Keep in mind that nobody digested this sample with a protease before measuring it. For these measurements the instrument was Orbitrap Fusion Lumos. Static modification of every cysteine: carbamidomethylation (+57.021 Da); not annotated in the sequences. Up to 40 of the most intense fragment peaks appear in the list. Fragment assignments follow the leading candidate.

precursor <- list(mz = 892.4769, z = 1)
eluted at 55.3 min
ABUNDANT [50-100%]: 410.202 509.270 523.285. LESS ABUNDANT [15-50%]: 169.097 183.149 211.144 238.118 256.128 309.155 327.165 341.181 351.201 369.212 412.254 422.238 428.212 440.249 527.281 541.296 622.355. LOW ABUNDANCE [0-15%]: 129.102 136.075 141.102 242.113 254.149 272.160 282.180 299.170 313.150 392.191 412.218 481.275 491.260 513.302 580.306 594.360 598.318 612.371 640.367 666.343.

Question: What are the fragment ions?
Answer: b6-H2O at 523.285 | PASA internal at 327.165 | PASAT internal at 428.212 | PAS internal at 256.128 | b6 at 541.296 | PASATV internal at 527.281 | b5 at 440.249 | b4 at 369.212 | a5 at 412.254 | b2 at 211.144 | b5-H2O at 422.238 | PAS-H2O internal at 238.118 | b4-H2O at 351.201 | a2 at 183.149 | b7-H2O at 622.355 | b3 at 282.180 | a7 at 612.371 | b7 at 640.367 | a6 at 513.302 | ATV-H2O internal at 254.149 | imm(Y) at 136.075 | ATV internal at 272.160

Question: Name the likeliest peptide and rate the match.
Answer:
#1 IPASATVAY, probability 99%

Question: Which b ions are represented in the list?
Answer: b2, b3, b4, b5, b6 and b7.